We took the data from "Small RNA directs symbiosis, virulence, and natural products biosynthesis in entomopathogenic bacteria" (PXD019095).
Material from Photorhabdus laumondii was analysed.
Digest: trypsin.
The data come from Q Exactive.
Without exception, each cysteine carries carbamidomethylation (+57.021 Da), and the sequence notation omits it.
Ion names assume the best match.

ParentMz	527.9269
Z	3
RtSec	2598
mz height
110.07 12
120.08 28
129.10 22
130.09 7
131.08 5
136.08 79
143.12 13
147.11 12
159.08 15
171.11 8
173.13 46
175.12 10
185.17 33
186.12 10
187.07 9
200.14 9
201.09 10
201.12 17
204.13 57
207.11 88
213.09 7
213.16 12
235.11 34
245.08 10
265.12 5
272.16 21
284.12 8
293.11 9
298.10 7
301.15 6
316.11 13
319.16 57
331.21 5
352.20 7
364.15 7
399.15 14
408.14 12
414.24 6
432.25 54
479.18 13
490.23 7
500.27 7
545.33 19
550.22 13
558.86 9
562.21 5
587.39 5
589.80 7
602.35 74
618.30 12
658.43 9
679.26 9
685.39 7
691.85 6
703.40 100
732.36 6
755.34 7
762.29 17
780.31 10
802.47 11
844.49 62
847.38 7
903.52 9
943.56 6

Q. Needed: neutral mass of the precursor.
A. With 1.00728 as the proton mass, (m/z − 1.00728) × 3 = 1580.759 Da.

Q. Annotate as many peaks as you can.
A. y1+ (147.11); y2+ (204.13); y3+ (319.16); y4+ (432.25); y5+ (545.33); y6+ (602.35); y7+ (703.40); y7++ (352.20); y8+ (802.47); y9+ (903.52); b2+ (235.11); b3+ (364.15); b4+ (479.18); b5+ (550.22); b6+ (679.26); b7+ (780.31); y1-H2O+ (129.10); y1-NH3+ (130.09); y2-H2O+ (186.12); y3-H2O+ (301.15); y4-H2O+ (414.24); y7-H2O+ (685.39); b7-H2O+ (762.29); a2+ (207.11); TG-CO internal (131.08); GI-CO internal (143.12); TG internal (159.08); GI internal (171.11); TV-CO internal (173.13); DA internal (187.07); AE internal (201.09); TV internal (201.12); ED internal (245.08); YE-CO internal (265.12); TGI internal (272.16); YE internal (293.11); EDA-H2O internal (298.10); EDA internal (316.11); YED internal (408.14); immonium Y (136.08)

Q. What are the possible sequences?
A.
- AYEDAETVTGIIN[+0.9840]GK 0.99

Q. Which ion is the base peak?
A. m/z 703.40 is y7+: the last 7 residues (TGIINGK), charge 1+.

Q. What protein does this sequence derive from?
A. 30S ribosomal protein S1 (rpsA, A0A6L9JGS6), residues 101 to 115.

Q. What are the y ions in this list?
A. y1, y2, y3, y4, y5, y6, y7, y8 and y9.